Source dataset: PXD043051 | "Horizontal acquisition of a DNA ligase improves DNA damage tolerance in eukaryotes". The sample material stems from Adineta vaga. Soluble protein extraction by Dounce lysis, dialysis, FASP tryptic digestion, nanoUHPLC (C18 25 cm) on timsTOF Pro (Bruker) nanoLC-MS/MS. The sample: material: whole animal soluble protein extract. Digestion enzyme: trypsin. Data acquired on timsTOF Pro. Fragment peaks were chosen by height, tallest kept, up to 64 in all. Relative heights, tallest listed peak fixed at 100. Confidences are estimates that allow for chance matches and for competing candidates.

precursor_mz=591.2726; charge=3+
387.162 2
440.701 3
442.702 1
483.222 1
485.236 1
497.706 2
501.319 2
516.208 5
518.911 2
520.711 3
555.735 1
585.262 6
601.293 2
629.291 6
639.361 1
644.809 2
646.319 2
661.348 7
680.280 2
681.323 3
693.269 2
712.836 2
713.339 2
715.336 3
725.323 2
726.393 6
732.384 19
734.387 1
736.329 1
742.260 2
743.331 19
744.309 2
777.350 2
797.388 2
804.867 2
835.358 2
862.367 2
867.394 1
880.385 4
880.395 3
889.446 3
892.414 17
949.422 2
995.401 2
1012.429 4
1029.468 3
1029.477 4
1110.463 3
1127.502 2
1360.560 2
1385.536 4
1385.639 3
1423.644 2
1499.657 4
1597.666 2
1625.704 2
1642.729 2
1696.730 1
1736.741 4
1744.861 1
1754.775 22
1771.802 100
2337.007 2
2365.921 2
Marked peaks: 1771.802 (p) | 732.384 (y6) | 743.331 (b6) | 892.414 (y7) | 661.348 (y5) | 629.291 (b5) | 585.262 (p-18(3+)) | 516.208 (b4) | 1385.536 (b11) | 1012.429 (y8-17) | 880.395 (b7) | 440.701 (b7(2+)) | 1029.468 (y8) | 1385.639 (y11) | 715.336 (a6) | 520.711 (b8(2+)) | 693.269 (b11(2+)) | 387.162 (b3) | 862.367 (b7-18) | 601.293 (a5) | 501.319 (y4) | 725.323 (b6-18) | 1597.666 (b13)
Peptide call: RDDELNHC(+57.02)AC(+57.02)NLVR (confidence 99%)
Mods: carbamidomethylation on C8 and carbamidomethylation on C10
Molecular formula: C69H114N26O25S2
Theoretical neutral mass: 1770.7890 Da
Bonds covered: 10 of 13
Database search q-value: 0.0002